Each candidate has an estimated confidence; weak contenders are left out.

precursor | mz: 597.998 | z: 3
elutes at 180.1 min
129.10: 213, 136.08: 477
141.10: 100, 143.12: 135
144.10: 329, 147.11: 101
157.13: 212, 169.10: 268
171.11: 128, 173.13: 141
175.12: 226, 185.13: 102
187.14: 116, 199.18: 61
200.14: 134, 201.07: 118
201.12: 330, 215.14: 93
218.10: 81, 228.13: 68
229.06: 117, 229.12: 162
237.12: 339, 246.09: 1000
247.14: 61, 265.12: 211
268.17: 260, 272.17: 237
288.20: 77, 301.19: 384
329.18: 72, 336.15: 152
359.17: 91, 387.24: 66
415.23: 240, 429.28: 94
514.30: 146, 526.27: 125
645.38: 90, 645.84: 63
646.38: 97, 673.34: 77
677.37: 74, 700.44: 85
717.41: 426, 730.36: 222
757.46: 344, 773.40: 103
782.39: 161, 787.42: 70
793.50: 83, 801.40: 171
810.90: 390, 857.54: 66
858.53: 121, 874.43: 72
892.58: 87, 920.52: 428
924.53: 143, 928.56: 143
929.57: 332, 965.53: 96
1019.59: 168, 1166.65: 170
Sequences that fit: {"MNIPAVFVYGGTIKPGK": 0.99}
Mods: none | Calculated monoisotopic mass: 1790.9753 Da | Matched intensity: 44% | Cleavages seen: 10 of 16 | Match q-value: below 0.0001 | Stretches of unproven order: M1-N2, P4-V6, G11-I13, P15-G16
Peak assignments:
246.09 → b2
136.08 → immonium Y
920.52 → y9
717.41 → y14 2+
301.19 → y3
757.46 → y8
268.17 → int(PAV)
415.23 → int(PAVF)
129.10 → y1-H2O
1166.65 → y11
1019.59 → y10
514.30 → int(PAVFV)
229.06 → b2-NH3
773.40 → b7
147.11 → y1
429.28 → y4
359.17 → b3
700.44 → y7
218.10 → a2
677.37 → int(PAVFVY)
329.18 → int(GGTI)

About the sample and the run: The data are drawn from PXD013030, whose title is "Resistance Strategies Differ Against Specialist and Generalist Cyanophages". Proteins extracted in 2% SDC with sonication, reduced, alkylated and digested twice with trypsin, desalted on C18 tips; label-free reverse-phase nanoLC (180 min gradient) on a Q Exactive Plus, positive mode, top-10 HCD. Sample details: organism: Synechococcus; treatment: cyanophage infection. Proteins were subjected to digestion with trypsin. Fragmented by HCD.